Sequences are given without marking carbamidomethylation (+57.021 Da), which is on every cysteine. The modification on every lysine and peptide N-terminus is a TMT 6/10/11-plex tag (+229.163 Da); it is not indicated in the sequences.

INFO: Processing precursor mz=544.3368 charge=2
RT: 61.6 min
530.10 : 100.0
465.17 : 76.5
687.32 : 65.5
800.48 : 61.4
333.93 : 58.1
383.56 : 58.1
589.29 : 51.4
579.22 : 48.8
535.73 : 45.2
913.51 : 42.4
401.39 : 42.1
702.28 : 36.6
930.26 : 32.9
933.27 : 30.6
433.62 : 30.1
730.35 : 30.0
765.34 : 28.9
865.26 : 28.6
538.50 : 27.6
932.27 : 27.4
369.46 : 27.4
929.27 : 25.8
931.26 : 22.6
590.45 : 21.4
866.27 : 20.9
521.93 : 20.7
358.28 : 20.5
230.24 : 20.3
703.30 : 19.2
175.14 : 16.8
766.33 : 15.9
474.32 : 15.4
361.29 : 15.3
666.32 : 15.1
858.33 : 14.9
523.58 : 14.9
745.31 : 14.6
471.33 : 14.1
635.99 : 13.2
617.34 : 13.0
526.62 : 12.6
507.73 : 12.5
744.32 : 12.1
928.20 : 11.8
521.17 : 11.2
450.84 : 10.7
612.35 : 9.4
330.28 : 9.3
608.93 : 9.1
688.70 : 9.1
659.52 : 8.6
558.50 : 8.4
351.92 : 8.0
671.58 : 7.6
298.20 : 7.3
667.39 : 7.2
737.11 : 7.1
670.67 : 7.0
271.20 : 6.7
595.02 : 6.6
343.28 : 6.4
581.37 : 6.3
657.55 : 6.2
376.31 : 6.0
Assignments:
ion	m/z
y1	175.14
y2-NH3	271.20
a1	330.28
b1	358.28
y3	401.39
b2	471.33
y4	530.10
y5	617.34
b4	687.32
y6	730.35
b5	800.48
b6	913.51
Best match: QLSELLR
Certainty: 90%
Other candidates: QLSEILR (5%)
These differ only by I and L, which have the same mass.
Elemental formula: C45[13C]4H87N12[15N]O14
Monoisotopic mass: 1086.6600 Da
Precursor mass error: -0.9 ppm
Explained intensity: 28%
Neutral mass: 1086.659 Da
Residues the ladder does not order: none

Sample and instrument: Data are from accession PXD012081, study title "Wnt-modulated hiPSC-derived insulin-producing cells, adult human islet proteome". The sample material stems from Homo sapiens. Conditions of this sample: run type: fraction series; material: hiPSC-derived pancreatic endocrine cells and adult pancreatic islets (mixed in TMT pool); extract: basic pH reversed-phase peptide fraction. The peptides result from digestion with trypsin. Instrument used: Orbitrap Fusion. Fragmentation used: CID. The fragment scans are low resolution (about ±0.5 m/z).